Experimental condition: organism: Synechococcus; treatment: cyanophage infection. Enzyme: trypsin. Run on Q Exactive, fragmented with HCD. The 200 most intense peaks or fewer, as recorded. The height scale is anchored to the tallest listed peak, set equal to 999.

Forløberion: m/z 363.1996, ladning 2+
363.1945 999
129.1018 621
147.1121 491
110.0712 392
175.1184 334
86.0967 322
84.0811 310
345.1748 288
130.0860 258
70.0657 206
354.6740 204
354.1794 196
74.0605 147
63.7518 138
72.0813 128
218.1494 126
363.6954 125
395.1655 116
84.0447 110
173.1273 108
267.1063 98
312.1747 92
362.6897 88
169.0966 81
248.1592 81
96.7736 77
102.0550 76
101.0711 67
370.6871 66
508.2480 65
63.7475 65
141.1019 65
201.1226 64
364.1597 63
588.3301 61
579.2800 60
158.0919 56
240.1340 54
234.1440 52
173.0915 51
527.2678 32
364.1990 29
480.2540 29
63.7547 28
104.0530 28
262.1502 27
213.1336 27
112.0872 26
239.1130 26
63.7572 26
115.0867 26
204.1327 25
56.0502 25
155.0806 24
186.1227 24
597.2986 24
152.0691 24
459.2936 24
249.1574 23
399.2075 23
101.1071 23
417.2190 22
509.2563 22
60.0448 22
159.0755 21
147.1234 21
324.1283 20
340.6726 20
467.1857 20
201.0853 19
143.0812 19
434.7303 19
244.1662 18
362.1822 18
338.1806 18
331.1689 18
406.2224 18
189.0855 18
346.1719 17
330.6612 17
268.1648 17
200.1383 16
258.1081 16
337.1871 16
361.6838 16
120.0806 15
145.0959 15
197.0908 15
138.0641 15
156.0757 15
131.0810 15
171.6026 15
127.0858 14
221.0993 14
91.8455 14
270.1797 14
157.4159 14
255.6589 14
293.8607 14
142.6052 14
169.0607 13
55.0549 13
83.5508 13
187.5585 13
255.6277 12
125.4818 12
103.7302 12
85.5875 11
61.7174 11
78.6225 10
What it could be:
1. HEGAIAK - probable
PTMs: none | Chemical formula: C31H52N10O10 | Monoisotopic mass: 724.3868 Da | Bonds covered: 6 of 6 | Order not fixed by the main ion series: none
Peak identities:
129.1018 y1-H2O
147.1121 y1
110.0712 immonium H
86.0967 immonium L/I
84.0811 immonium K-NH3
130.0860 y1-NH3
218.1494 y2
395.1655 b4
84.0447 immonium E-H2O
267.1063 b2
102.0550 immonium E
508.2480 b5
201.1226 y2-NH3
588.3301 y6
579.2800 b6
480.2540 a5
239.1130 a2
459.2936 y5
101.1071 immonium K
509.2563 b5 13C
324.1283 b3
200.1383 y2-H2O
258.1081 EGA internal